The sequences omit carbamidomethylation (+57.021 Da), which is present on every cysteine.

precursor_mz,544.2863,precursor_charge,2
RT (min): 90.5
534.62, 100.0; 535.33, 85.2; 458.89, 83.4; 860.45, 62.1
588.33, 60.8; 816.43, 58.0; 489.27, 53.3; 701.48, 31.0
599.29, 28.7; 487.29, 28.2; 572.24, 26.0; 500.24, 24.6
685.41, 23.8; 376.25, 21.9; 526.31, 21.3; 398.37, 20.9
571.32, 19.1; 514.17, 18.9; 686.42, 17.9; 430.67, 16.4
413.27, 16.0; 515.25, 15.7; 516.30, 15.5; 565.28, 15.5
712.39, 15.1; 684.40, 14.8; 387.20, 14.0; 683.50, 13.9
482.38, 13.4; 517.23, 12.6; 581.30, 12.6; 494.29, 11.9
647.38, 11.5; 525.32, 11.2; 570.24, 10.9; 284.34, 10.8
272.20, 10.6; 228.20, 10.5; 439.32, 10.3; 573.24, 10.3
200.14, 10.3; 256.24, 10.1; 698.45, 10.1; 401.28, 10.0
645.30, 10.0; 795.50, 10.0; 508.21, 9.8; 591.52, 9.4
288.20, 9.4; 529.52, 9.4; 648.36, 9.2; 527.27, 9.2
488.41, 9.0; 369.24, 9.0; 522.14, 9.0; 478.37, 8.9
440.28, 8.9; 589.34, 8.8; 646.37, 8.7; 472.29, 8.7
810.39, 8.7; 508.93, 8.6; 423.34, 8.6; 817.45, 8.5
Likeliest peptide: N(+0.98)GVDLVIDGGK
ID confidence: 95%
Other possibilities: none found
Modified residues: deamidation on N1
Formula: C46H78N12O18
Calculated mass: 1086.5557 Da
Bond coverage: 5 of 10
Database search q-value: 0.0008
Order not shown by the fragments: N1-V3, D8-K11
Ions assigned: b3 at 272.20, b4-H2O at 369.24, y4 at 376.25, b4 at 387.20, y5-NH3 or a5 at 472.29, y5 at 489.27, b5 at 500.24, precursor-H2O²⁺ at 535.33, y6-NH3 or a6 at 571.32, b6-H2O at 581.30, y6 at 588.33, y6 13C at 589.34, b6 at 599.29, y7-NH3 or a7 at 684.40, y7 at 701.48, b7 at 712.39, b8-NH3 at 810.39, y8 at 816.43, y8 13C at 817.45

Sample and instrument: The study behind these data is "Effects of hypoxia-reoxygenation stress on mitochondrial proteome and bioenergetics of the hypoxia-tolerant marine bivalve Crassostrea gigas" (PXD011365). The sample comes from Magallana gigas. Sample details: material: gill mitochondria; extract: phosphoprotein-enriched mitochondrial proteins. Digestion of the proteins employed trypsin. Fragmentation type: CID. Fragment masses are of low resolution, good to about 0.5 m/z.